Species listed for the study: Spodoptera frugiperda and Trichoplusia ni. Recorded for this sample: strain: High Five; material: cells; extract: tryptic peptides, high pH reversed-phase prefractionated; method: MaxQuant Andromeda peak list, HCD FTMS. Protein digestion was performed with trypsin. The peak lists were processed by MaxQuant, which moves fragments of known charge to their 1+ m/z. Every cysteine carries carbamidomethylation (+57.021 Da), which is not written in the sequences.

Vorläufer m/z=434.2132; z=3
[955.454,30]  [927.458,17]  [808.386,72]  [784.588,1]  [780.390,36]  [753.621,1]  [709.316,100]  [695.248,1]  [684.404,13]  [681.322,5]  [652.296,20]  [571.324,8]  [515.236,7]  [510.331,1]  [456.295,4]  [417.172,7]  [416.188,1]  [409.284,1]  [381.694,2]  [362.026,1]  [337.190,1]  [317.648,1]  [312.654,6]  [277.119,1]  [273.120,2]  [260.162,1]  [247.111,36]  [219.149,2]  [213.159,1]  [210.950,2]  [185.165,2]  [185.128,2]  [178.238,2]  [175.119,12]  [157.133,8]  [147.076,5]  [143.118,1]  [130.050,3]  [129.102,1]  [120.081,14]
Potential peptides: {"RGWDHGVFVPM": "very strong, 99%"}
Theoretical neutral mass: 1299.6183 Da | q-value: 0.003 | Precursor neutral mass: 1299.618 Da | Order not shown by the fragments: R1-D4, P10-M11
Fragment ions: 247.111 is y2, 515.236 is b4, 652.296 is b5, 709.316 is b6, 808.386 is b7, 955.454 is b8, 317.648 is b5-H2O²⁺, 681.322 is a6, 780.390 is a7, 927.458 is a8, 120.081 is imm F